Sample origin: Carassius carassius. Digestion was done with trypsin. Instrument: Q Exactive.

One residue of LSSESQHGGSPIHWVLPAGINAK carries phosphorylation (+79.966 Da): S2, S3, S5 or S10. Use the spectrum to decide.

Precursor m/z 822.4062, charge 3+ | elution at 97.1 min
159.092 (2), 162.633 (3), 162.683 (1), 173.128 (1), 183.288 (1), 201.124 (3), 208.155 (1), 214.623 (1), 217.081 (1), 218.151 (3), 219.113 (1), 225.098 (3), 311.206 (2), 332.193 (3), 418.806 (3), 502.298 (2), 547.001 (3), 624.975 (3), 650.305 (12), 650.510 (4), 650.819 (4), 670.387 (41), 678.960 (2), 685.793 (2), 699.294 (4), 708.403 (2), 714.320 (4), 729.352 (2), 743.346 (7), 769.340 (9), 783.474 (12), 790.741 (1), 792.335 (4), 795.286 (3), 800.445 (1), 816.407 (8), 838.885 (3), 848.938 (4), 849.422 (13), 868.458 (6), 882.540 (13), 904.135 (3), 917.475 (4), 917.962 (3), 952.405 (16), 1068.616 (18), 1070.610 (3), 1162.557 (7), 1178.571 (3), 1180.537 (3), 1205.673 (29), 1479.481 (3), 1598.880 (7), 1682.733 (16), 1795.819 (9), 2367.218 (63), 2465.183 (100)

S10, not S5, is consistent with b7 at 769.340, y16^2 at 848.938 and y17^2 at 917.475. Evidence: b7 at 769.340, y16^2 at 848.938 and y17^2 at 917.475. Fits S10. Does not fit S3. b7 at 769.340, y16^2 at 848.938 and y17^2 at 917.475 can be matched with the modification on S10, but not with it on S2. Localized to S10: LSSESQHGGS[+79.9663]PIHWVLPAGINAK.

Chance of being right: 0.99
Peak identities:
218.151,y2
332.193,y3
502.298,y5
670.387,y7
783.474,y8
882.540,y9
1068.616,y10
1205.673,y11
708.403,y13^2
848.938,y16^2
917.475,y17^2
201.124,b2
769.340,b7
699.294,b13^2
792.335,b14^2
1682.733,b15
1795.819,b16
1598.880,y16-H3PO4
868.458,y17-H3PO4^2
952.405,b10-H3PO4
1162.557,b12-H3PO4
650.305,b13-H3PO4^2
743.346,b14-H3PO4^2
849.422,b16-H3PO4^2
173.128,a2
816.407,p-H2O^3
2465.183,p
217.081,internal SE
159.092,immonium W